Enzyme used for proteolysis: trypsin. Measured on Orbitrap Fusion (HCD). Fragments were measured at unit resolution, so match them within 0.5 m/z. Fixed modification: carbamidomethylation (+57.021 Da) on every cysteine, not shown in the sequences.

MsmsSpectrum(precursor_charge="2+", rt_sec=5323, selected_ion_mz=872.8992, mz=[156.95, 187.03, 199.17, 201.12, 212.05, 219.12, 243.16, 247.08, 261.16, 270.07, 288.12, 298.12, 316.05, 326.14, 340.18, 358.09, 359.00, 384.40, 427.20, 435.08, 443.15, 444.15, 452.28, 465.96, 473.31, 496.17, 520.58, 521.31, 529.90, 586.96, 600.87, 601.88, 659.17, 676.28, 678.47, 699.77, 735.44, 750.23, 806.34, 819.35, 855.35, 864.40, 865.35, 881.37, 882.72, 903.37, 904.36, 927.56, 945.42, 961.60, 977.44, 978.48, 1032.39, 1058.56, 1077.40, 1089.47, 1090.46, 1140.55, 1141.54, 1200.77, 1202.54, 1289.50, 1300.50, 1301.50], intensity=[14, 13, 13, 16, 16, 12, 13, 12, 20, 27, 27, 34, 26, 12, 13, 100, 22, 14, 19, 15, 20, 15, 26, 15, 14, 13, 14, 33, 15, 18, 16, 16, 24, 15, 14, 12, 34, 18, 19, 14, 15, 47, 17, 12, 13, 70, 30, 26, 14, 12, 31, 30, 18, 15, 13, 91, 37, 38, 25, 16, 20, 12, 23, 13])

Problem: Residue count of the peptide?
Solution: Peptide length = 13 residues.

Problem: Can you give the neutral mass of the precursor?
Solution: 1743.784 Da, which is the difference m/z − 1.00728 multiplied by 2.

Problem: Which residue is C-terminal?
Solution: K = lysine.

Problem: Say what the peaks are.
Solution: 243.16 y(2)-H2O | 261.16 y(2) | 288.12 a(2) | 298.12 b(2)-H2O | 316.05 b(2) | 340.18 y(3)-H2O | 358.09 y(3) | 359.00 y(3) iso1 | 427.20 b(3)-H2O | 521.31 y(4) | 735.44 y(6) | 750.23 b(5)-H2O | 864.40 y(7) | 865.35 y(7) iso1 | 881.37 b(6) | 977.44 y(8) | 1140.55 y(9) | 1141.54 y(9) iso1 | 1300.50 y(10) | 1301.50 y(10) iso1

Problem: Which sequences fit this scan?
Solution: EWECYLETLYPNK
Reliability: 99%